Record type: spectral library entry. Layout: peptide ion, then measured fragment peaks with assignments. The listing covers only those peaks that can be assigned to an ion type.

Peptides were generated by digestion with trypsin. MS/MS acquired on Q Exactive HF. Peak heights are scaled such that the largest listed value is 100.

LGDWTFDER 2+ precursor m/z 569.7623
120.080 47 imm. F
143.118 14 a2
158.092 8 y1-NH3
159.091 67 imm. W
171.112 28 b2
175.118 57 y1
286.138 27 b3
287.136 10 y2-NH3
304.160 100 y2
419.190 10 y3
566.254 32 y4
667.302 73 y5
853.378 48 y6
968.409 27 y7
1025.426 56 y8
Chance of being right: 0.99